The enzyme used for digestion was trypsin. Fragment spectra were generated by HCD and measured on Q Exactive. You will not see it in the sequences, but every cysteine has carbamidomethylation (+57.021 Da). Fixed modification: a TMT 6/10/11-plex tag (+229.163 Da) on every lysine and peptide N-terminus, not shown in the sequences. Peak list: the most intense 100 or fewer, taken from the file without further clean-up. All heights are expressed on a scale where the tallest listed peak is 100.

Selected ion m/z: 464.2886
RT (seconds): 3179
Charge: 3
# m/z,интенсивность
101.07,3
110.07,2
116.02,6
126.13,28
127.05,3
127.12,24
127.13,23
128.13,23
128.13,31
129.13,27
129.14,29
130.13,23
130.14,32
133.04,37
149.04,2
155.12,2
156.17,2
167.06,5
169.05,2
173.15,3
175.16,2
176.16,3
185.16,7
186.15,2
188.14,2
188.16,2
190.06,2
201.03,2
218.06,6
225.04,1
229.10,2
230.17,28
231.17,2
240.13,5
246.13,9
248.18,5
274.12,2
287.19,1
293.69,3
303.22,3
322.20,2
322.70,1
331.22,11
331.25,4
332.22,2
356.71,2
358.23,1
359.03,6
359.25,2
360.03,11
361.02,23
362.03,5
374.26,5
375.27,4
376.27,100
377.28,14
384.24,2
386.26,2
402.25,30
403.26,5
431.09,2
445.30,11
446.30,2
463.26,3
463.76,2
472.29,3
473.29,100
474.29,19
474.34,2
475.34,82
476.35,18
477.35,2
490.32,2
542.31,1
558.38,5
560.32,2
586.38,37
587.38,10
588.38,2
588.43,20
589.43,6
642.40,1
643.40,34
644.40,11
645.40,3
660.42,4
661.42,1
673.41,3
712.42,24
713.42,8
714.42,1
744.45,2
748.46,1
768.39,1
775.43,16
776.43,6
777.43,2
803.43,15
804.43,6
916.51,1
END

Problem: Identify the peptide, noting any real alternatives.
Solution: TAALGCLVK
P(correct): 99%

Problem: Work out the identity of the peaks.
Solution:
376.27: y1
473.29: b3
475.34: y2
133.04: imm C(cam)
586.38: b4
643.40: b5
130.14: tag reporter
128.13: tag reporter
402.25: b2
129.14: tag reporter
230.17: tag ion
126.13: tag reporter
129.13: tag reporter
127.12: tag reporter
127.13: tag reporter
130.13: tag reporter
128.13: tag reporter
588.43: y3
474.29: b3 13C
476.35: y2 13C
775.43: a6
803.43: b6
377.28: y1 13C
331.22: b1
445.30: a3
644.40: b5 13C
587.38: b4 13C
246.13: CL-28 internal
589.43: y3 13C
776.43: a6 13C
804.43: b6 13C
218.06: GC internal
558.38: a4
403.26: b2 13C
374.26: a2
645.40: b5 13C2
303.22: a1
359.25: y1-17
477.35: y2 13C2
190.06: GC-28 internal
231.17: tag ion 13C
777.43: a6 13C2
446.30: a3 13C
384.24: b2-18
274.12: CL internal
588.38: b4 13C2
332.22: b1 13C
748.46: y4
916.51: b7

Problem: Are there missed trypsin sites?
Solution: There are none.

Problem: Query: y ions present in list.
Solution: y1, y2, y3 and y4.